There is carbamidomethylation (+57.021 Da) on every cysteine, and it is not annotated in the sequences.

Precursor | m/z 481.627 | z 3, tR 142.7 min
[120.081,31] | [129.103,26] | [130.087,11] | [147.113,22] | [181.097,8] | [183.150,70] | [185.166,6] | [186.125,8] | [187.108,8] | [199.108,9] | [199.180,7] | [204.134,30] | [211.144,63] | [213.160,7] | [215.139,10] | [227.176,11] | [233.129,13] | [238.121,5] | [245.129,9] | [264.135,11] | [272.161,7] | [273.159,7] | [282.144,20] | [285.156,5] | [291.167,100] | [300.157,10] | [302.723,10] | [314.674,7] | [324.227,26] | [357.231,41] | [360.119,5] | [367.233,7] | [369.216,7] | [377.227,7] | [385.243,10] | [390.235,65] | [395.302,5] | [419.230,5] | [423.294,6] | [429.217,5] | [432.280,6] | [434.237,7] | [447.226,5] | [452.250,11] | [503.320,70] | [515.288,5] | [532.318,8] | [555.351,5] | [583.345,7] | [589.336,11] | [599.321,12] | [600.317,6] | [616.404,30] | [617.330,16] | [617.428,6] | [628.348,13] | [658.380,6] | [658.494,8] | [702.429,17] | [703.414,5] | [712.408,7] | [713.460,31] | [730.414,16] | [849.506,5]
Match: FPTTLGLPLIVSGK [firm]
PTMs: none; Formula: C69H115N15O18; Calculated mass: 1441.8545 Da; Intensity explained: 82%; Protein match: Vitellogenin-1 (vit-1, P55155); Residues: 836-849; Residues the ladder does not order: F1-P2, L5-G6
Fragment annotation: {"120.08": "F immonium", "129.10": "y1-H2O", "130.09": "y1-NH3", "147.11": "y1", "181.10": "internal-PT-H2O", "183.15": "internal-LP-CO", "185.17": "internal-IV-CO", "186.13": "y2-H2O", "187.11": "y2-NH3", "199.11": "internal-PT", "199.18": "internal-LI-CO", "204.13": "y2", "211.14": "internal-LP", "213.16": "internal-IV", "215.14": "internal-TL", "227.18": "internal-LI", "245.13": "b2", "272.16": "internal-TLG", "273.16": "y3-H2O", "282.14": "internal-PTT-H2O", "291.17": "y3", "300.16": "internal-PTT", "324.23": "internal-LPL", "357.23": "y7(2+)", "385.24": "internal-TLGL", "390.24": "y4", "419.23": "a4", "423.29": "internal-PLIV", "429.22": "b4-H2O", "447.23": "b4", "503.32": "y5", "583.35": "internal-PTTLGL", "589.34": "a6", "599.32": "b6-H2O", "616.40": "y6", "617.33": "b6", "712.41": "b7-H2O", "713.46": "y7", "730.41": "b7"}

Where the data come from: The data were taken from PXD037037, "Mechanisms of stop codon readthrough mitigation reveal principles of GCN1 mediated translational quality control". The study's record names Caenorhabditis elegans and Homo sapiens. Proteolysis was carried out with trypsin. MS/MS on Q Exactive HF, fragmentation by HCD.